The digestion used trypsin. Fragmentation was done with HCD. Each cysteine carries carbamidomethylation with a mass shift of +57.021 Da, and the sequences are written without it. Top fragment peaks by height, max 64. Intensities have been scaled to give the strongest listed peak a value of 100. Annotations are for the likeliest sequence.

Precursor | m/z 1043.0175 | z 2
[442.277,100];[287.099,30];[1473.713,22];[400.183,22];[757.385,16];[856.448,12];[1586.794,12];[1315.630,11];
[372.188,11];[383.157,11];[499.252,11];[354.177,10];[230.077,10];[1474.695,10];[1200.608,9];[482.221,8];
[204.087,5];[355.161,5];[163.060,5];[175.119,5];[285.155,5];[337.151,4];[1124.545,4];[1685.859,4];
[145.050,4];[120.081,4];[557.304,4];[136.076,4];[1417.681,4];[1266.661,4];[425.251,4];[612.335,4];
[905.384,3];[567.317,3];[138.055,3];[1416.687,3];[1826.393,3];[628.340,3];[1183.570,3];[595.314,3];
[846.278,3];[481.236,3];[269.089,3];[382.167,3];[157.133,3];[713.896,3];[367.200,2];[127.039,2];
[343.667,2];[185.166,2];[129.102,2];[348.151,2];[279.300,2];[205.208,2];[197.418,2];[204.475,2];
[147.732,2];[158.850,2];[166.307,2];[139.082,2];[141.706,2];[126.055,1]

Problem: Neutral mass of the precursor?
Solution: That works out to 2084.020 Da: (m/z − 1.00728) × 2.

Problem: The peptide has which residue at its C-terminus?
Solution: Residue: arginine (R).

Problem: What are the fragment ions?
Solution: 175.119 = y1 +R; 442.277 = y4 +PGL; 557.304 = y5 +D; 628.340 = y6 +A; 757.385 = y7 +E; 856.448 = y8 +V; 1200.608 = y11 +GTW; 1315.630 = y12 +N(deam); 1416.687 = y13 +T; 1473.713 = y14 +G; 1586.794 = y15 +L; 1685.859 = y16 +V; 230.077 = b2 +DN; 287.099 = b3 +G; 400.183 = b4 +I; 499.252 = b5 +V; 612.335 = b6 +L; 425.251 = y4-NH3; 1183.570 = y11-NH3; 269.089 = b3-H2O; 382.167 = b4-H2O; 383.157 = b4-NH3; 481.236 = b5-H2O; 482.221 = b5-NH3; 595.314 = b6-NH3; 372.188 = a4; 285.155 = internal NGI; 1417.681 = y13 iso1

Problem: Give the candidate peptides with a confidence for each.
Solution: DNGIVLGTN(deam)GTWVEADPGLR (confidence 0.99)

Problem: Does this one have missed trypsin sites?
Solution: There are none.